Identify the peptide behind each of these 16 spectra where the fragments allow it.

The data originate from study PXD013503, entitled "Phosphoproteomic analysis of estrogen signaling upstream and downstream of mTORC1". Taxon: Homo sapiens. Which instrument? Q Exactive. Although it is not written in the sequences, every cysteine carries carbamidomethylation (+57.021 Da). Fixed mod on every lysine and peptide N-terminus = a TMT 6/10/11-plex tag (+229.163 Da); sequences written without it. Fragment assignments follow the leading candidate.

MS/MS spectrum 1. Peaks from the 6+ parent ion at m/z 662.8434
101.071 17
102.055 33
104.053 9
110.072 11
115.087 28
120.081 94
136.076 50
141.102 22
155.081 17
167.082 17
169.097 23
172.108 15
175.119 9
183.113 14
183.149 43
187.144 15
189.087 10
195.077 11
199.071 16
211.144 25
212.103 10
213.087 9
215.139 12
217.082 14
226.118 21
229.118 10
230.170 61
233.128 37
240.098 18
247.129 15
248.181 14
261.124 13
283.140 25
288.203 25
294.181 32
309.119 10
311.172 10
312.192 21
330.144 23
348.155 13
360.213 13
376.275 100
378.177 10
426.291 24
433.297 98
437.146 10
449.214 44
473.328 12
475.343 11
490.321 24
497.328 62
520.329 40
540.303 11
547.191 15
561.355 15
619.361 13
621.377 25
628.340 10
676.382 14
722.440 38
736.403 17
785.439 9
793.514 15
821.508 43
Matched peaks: none made
Matches: not identified

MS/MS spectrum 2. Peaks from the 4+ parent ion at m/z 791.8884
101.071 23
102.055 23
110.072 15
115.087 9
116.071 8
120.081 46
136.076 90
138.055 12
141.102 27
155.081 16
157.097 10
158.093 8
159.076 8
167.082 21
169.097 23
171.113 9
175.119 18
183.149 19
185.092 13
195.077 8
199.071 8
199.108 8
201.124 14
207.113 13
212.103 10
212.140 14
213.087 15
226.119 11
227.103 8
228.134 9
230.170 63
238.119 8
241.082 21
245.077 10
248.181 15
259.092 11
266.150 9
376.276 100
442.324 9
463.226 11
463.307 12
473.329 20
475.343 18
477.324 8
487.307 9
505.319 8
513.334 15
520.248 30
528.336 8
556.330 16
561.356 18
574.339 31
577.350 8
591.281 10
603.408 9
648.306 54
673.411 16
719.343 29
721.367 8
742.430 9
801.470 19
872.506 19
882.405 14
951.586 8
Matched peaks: none made
Matches: no reliable match

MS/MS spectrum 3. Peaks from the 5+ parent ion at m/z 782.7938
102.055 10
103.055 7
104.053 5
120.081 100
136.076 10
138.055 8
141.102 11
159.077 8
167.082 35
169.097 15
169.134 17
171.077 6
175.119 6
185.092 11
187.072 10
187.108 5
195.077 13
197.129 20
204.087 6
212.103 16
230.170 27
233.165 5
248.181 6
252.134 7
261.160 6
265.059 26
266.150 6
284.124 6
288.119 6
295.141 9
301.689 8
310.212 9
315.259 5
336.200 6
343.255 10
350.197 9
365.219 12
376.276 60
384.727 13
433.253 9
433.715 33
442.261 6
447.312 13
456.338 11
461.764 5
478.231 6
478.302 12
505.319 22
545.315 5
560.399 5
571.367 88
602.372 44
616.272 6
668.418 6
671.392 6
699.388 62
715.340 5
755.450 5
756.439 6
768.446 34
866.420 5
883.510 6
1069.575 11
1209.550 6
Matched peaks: none made
Matches: no confident match

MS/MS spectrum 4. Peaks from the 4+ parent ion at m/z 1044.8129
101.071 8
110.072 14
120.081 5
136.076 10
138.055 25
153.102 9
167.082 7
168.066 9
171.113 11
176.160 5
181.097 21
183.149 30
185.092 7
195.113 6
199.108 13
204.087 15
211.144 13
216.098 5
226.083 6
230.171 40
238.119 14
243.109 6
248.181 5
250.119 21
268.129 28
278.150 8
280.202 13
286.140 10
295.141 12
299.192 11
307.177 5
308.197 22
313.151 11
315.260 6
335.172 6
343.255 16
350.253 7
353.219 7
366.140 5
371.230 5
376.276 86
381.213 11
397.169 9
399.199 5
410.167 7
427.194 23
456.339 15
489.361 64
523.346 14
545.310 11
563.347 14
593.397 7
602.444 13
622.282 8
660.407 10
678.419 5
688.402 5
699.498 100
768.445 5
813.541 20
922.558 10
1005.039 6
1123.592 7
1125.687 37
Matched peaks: none made
Matches: unassigned

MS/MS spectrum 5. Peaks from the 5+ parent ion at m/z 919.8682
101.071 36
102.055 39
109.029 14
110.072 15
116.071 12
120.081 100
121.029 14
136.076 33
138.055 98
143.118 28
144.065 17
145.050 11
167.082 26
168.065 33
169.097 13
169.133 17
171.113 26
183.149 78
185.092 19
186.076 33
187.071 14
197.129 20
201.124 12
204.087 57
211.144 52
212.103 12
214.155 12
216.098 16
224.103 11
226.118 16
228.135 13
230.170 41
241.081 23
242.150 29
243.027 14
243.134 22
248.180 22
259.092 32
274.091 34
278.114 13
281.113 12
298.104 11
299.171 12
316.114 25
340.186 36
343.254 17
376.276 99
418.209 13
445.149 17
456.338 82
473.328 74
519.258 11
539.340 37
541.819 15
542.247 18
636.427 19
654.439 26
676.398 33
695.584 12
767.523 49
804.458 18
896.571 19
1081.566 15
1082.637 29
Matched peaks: none made
Matches: no reliable match

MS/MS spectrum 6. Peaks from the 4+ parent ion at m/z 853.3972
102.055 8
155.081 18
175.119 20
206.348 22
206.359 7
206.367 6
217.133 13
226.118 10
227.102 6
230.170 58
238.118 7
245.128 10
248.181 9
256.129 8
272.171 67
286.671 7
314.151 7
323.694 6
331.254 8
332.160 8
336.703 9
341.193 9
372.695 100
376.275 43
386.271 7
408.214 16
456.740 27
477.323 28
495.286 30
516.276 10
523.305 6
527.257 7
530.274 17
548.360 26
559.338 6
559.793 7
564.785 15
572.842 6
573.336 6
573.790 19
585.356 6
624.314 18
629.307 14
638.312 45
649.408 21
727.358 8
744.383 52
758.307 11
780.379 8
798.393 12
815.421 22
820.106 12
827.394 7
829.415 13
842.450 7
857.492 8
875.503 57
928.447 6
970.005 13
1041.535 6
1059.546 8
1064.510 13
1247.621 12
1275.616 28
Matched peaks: none made
Matches: unassigned

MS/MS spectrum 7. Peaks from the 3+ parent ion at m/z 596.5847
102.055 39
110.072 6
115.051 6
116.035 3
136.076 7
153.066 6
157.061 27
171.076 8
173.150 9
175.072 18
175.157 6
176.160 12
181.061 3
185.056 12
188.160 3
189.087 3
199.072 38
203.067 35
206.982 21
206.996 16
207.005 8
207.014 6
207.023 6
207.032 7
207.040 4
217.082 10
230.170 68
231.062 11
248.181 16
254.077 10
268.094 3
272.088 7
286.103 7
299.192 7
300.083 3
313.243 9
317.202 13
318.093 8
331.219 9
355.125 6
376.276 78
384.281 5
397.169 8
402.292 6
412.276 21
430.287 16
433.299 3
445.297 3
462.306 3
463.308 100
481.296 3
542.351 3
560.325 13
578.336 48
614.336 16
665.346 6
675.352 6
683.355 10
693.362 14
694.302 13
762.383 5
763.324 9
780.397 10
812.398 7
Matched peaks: 102.055 imm E, 175.072 int. SD-CO, 185.056 int. SD-H2O, 189.087 int. ES-CO, 199.072 int. ES-H2O, 203.067 int. SD, 217.082 int. ES, 230.170 whole tag, 231.062 int. DD, 300.083 int. SDD-H2O, 317.202 b1, 318.093 int. SDD, 376.276 y1, 402.292 a2, 412.276 b2-H2O, 430.287 b2, 445.297 y2-H2O, 463.308 y2, 560.325 y3-H2O, 578.336 y3, 614.336 b4-H3PO4, 675.352 y4-H2O, 693.362 y4, 694.302 b4-H2O, 762.383 y5-H2O, 780.397 y5
Matches:
* SLS[Phospho]DS[Phospho]ESDDSK (leaning)
* SLS[Phospho]DSES[Phospho]DDSK (doubtful)
The doubt is over which residue is modified.

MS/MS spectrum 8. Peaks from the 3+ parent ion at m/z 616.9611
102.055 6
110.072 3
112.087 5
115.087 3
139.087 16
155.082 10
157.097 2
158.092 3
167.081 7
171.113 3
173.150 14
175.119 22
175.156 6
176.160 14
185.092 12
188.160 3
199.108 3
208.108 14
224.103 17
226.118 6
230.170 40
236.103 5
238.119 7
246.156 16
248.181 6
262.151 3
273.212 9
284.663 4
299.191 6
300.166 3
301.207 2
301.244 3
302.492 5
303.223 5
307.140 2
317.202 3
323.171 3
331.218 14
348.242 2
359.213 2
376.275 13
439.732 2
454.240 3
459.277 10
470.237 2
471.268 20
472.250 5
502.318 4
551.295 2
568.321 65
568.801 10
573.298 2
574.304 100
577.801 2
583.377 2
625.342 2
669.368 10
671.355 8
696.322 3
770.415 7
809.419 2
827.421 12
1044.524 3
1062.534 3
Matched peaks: 112.087 imm R-NH3, 155.082 int. PG, 157.097 int. PS-CO, 158.092 y1-NH3, 167.081 int. PS-H2O, 171.113 int. TP-CO, 175.119 y1, 185.092 int. PS, 199.108 int. TP, 226.118 int. PQ, 230.170 whole tag, 246.156 y2, 284.663 y5^2, 303.223 a1, 323.171 int. PPQ, 331.218 b1, 454.240 y4-NH3, 459.277 b2, 471.268 y4, 551.295 y5-NH3, 568.321 y5, 574.304 b3, 669.368 y6, 671.355 b4, 770.415 y7
Matches:
* TQDPSS[Phospho]PGTTPPQAR (leaning)
* TQDPS[Phospho]SPGTTPPQAR (doubtful)
The doubt is over which residue is modified.

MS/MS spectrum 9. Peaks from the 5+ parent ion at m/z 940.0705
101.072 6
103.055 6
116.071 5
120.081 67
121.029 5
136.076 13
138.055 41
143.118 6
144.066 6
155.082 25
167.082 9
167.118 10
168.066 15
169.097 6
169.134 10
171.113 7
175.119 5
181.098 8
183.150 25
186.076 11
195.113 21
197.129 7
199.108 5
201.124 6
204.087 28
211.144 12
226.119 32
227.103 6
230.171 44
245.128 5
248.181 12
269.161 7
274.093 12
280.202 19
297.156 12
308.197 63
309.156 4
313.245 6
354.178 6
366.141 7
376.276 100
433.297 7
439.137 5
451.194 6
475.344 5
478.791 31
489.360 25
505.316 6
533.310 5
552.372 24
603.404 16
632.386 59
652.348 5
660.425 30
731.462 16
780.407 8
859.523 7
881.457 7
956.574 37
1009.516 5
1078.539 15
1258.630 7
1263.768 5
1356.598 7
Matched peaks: none made
Matches: unidentified

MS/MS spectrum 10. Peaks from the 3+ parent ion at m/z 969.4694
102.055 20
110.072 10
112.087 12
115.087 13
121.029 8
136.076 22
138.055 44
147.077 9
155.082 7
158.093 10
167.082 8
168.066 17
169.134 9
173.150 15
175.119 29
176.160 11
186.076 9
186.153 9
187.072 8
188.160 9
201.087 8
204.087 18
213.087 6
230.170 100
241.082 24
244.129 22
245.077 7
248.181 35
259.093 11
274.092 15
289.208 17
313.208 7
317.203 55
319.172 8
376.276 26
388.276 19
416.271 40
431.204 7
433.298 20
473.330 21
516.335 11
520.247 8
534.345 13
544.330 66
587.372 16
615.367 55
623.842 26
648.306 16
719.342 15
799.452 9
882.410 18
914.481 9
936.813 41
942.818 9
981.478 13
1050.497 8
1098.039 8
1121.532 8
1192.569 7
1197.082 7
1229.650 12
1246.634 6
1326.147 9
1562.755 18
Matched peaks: 112.087 imm R-NH3, 136.076 imm Y, 158.093 y1-NH3, 175.119 y1, 230.170 whole tag, 289.208 a1, 317.203 b1, 319.172 y3, 388.276 a2, 416.271 b2, 516.335 a3, 520.247 y6, 544.330 b3, 587.372 a4, 615.367 b4, 623.842 b10^2, 648.306 y8, 719.342 y9, 799.452 b6, 882.410 y10, 914.481 b17-H3PO4^2, 936.813 precursor-H3PO4^3, 981.478 y11, 1050.497 y12-H3PO4, 1121.532 y13-H3PO4, 1192.569 y14-H3PO4, 1197.082 y26-H3PO4^2, 1229.650 b10-NH3, 1562.755 y18-H3PO4
Matches:
* SVQAPSYGARPVSSAAS[Phospho]VYAGAGGSGSR (confident)

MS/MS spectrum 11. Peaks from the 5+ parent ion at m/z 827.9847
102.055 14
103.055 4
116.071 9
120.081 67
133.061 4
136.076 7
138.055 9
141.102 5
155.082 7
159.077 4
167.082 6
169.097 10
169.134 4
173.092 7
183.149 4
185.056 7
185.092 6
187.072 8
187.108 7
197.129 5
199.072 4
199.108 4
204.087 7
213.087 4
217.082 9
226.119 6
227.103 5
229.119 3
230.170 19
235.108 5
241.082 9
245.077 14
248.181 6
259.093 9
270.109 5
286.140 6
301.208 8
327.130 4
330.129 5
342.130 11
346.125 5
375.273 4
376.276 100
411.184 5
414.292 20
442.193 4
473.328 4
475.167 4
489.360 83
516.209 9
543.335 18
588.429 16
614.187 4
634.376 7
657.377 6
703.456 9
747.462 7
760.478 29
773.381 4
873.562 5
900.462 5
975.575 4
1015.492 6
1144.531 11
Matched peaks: none made
Matches: unidentified

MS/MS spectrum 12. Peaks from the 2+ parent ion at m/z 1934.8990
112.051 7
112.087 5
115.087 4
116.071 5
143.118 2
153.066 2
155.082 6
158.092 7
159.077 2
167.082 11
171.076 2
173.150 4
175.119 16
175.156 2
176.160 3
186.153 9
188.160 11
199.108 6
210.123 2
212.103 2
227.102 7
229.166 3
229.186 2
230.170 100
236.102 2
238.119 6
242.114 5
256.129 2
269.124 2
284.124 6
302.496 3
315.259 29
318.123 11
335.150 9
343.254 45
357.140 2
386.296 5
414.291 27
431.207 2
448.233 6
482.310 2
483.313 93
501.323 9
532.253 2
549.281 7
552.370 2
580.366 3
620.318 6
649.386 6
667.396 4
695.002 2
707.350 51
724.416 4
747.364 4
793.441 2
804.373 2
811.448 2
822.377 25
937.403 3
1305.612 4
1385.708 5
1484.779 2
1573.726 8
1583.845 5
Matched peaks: none made
Matches: unidentified

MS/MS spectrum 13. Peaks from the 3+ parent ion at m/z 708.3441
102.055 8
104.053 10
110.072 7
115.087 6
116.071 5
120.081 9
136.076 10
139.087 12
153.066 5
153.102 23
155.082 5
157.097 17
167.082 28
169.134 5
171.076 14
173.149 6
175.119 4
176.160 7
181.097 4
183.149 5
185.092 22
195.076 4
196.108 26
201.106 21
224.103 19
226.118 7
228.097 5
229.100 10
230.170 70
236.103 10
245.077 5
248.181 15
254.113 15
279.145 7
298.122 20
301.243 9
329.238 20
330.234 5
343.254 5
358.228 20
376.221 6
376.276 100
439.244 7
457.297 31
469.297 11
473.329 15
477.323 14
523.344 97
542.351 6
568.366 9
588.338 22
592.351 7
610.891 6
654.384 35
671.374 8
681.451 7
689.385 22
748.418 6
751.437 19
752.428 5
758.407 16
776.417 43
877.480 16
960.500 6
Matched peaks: 104.053 imm M, 120.081 imm F, 157.097 int. SP-CO, 167.082 int. SP-H2O, 185.092 int. SP, 201.106 int. PM-CO, 229.100 int. PM, 230.170 whole tag, 301.243 a1, 329.238 b1, 376.221 y4^2, 376.276 y1, 439.244 y6-H3PO4^2, 457.297 b2, 523.344 y2, 588.338 b3, 654.384 y3, 671.374 b4-H2O, 689.385 b4, 748.418 a5, 751.437 y4, 752.428 y4+i, 758.407 b5-H2O, 776.417 b5, 877.480 y6-H3PO4, 960.500 b7
Matches:
* VQMTSPSSTGS[Phospho]PMFK (fairly confident)

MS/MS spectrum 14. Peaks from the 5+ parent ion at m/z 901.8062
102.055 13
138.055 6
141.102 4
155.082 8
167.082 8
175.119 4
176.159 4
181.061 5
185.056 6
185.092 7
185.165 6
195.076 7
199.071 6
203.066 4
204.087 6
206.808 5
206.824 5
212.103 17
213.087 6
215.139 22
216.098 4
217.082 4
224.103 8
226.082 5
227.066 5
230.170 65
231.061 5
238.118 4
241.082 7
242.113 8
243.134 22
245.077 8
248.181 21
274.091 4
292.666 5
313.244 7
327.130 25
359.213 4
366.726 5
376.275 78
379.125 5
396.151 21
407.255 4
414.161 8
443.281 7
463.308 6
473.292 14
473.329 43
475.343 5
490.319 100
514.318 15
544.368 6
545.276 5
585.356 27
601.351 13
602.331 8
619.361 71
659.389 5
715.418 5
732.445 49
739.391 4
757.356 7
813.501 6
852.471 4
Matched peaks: none made
Matches: no confident match

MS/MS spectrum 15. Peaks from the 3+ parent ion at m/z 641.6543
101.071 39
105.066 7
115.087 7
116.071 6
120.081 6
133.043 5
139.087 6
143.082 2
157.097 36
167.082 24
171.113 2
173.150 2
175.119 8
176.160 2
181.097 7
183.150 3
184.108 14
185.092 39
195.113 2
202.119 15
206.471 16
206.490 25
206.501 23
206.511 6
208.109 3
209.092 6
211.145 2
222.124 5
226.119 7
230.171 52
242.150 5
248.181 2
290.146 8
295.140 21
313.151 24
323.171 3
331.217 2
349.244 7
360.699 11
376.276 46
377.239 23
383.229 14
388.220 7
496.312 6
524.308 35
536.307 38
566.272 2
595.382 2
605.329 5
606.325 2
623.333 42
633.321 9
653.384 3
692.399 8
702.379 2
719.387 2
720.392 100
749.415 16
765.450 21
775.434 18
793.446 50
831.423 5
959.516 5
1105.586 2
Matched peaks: 101.071 imm Q, 120.081 imm F, 133.043 imm C(cam), 157.097 int. PS-CO, 167.082 int. PS-H2O, 185.092 int. PS, 226.119 int. QP, 230.171 whole tag, 295.140 int. PSQ-H2O, 313.151 int. PSQ, 349.244 a1, 360.699 y4^2, 376.276 y1, 377.239 b1, 496.312 a2, 524.308 b2, 536.307 y2, 595.382 a3, 605.329 y3-H2O, 606.325 y3-H2O+i, 623.333 y3, 692.399 b4-H2O, 702.379 y4-H2O, 720.392 y4, 793.446 b5-H3PO4, 831.423 y5-NH3, 1105.586 b8-H3PO4
Matches:
* FFVST[Phospho]PSQPSCK (tentative)
* FFVS[Phospho]TPSQPSCK (tentative)
The doubt is over which residue is modified.

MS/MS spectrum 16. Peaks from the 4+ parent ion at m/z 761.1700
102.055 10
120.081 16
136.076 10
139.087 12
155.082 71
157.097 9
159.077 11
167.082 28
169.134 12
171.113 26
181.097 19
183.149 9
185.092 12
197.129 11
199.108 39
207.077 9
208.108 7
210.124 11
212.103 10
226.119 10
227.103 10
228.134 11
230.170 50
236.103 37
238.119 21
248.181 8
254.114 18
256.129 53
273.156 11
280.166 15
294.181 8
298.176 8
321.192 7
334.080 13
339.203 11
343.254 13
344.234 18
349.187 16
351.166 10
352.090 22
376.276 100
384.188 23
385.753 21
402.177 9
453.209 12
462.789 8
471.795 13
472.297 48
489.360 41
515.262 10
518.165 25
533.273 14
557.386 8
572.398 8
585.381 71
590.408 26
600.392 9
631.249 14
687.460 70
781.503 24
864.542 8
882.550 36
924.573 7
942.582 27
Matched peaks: none made
Matches: unassigned